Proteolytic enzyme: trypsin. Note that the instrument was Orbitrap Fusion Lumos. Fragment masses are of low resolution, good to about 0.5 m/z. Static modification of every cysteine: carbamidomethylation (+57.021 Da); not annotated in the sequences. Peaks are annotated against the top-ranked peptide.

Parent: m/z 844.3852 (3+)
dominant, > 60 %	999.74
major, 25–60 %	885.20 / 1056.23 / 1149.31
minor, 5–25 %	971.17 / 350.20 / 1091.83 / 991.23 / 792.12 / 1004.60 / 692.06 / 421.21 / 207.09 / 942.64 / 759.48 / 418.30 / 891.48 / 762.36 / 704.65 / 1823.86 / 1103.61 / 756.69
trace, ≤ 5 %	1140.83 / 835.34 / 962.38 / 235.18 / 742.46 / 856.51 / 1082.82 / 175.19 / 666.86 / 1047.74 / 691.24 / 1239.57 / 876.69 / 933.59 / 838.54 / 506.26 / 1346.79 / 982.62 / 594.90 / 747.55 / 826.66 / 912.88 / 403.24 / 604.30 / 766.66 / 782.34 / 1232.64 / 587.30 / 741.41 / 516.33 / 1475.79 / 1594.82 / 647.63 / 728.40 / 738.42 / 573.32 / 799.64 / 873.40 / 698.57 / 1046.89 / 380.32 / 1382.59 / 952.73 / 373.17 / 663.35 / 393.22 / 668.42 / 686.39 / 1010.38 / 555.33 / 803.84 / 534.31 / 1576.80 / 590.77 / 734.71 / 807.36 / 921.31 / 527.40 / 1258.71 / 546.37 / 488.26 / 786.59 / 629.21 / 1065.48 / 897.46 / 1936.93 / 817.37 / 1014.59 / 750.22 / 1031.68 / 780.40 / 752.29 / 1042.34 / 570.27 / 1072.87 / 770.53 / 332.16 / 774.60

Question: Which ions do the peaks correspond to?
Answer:
mz,ion
175.19,y1
759.48,y6
692.06,y13 2+
756.69,y14 2+
792.12,y15 2+
885.20,y17 2+
942.64,y18 2+
971.17,y19 2+
999.74,y20 2+
666.86,y20 3+
1056.23,y21 2+
1091.83,y22 2+
1149.31,y23 2+
766.66,y23 3+
235.18,b2
350.20,b3
421.21,b4
741.41,y6-H2O
742.46,y6-NH3
747.55,y14-H2O 2+
933.59,y18-H2O 2+
516.33,b5-H2O
573.32,b6-H2O
207.09,a2
506.26,a5
838.54,precursor-H2O 3+

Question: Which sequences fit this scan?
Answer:
1) SFDALGGDGEAEGHSGAVDAERLDR [0.99]

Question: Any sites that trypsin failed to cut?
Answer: Missed cleavage count: 1; located after R22.

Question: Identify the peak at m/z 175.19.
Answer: m/z 175.19 represents y1, namely the last residue (R), charge 1+.

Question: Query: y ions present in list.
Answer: y1, y6, y13, y14, y15, y17, y18, y19, y20, y21, y22 and y23.

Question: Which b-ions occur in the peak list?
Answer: b2, b3 and b4.